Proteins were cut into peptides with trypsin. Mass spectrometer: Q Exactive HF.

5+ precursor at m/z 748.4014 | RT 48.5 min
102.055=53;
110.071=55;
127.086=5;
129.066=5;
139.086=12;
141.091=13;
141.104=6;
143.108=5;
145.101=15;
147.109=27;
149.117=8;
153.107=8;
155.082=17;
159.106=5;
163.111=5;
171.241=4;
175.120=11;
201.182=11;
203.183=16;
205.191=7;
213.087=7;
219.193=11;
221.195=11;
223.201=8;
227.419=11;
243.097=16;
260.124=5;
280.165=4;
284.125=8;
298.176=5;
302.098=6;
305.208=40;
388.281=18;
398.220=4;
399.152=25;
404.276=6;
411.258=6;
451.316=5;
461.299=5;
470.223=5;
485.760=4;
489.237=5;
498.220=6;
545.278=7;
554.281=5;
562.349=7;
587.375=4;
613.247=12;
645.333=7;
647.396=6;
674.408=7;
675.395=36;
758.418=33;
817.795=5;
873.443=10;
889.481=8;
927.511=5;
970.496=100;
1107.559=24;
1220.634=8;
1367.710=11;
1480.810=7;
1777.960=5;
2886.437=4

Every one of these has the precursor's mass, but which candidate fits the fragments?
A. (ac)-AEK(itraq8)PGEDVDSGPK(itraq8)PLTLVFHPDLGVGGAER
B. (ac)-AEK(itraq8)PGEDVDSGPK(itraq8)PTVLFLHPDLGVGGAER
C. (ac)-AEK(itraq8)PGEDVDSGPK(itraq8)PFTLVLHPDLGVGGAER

Answer: B ((ac)-AEK(itraq8)PGEDVDSGPK(itraq8)PTVLFLHPDLGVGGAER). b and y ions matched: 15 for A, 18 for B and 16 for C.

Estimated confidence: near certain
Annotation: y(10) = 970.50; Imm-H = 110.07; Imm-E = 102.06; b(3) = 675.40; y(8) = 758.42; internal PGED = 399.15; y(11) = 1107.56; internal PG = 155.08; b(2) = 243.10; internal PGEDVD = 613.25; y(13) = 1367.71; y(1) = 175.12; y(9) = 873.44; y(17) 2+ = 889.48; y(12) = 1220.63; internal PGE = 284.13; y(7) = 645.33; internal EK(itraq8) = 562.35; y(14) = 1480.81; y(11)-H2O 2+ = 545.28; internal PD = 213.09; internal PGEDV = 498.22; a(3) = 647.40; internal PTVL = 411.26; internal GED = 302.10; y(5) = 489.24; y(17) = 1777.96; internal PG-CO = 127.09; y(21) 3+ = 817.80; internal GA = 129.07; y(24) 3+ = 927.51; y(11) 2+ = 554.28; internal PTV = 298.18; internal FLH = 398.22; internal PTV-H2O = 280.17; y(10) 2+ = 485.76